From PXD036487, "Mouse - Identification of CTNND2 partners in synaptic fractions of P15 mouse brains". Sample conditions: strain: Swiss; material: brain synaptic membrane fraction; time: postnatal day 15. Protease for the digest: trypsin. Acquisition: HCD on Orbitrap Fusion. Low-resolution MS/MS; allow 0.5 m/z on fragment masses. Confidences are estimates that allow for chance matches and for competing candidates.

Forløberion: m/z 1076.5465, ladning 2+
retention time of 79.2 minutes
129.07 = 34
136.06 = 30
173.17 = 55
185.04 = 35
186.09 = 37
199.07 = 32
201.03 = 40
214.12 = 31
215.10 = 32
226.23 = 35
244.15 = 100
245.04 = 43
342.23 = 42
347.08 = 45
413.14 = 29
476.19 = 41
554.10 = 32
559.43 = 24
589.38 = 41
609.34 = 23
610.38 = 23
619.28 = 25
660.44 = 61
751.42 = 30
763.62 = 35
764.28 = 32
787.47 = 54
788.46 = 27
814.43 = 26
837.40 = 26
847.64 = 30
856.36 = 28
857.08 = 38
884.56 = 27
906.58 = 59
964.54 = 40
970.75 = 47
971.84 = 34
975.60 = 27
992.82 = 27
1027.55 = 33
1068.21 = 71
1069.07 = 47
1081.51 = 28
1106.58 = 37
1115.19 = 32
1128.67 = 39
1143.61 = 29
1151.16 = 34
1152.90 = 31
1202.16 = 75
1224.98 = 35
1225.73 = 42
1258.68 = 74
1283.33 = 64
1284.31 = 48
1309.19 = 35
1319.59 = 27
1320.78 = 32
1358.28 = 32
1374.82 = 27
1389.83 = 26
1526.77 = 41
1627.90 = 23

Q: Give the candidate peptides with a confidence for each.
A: NVQALTHNQVVDMLIECPK (firm)

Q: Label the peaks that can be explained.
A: y1-18 = 129.07; a2 = 186.09; b2 = 214.12; y2-18 = 226.23; y2 = 244.15; b3 = 342.23; y3 = 347.08; b4 = 413.14; y4 = 476.19; y5 = 589.38; b6-18 = 609.34; b6-17 = 610.38; b12^2+ = 660.44; y13^2+ = 763.62; b7 = 764.28; b12 = 1319.59

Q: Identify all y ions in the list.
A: y2, y3, y4, y5 and y13.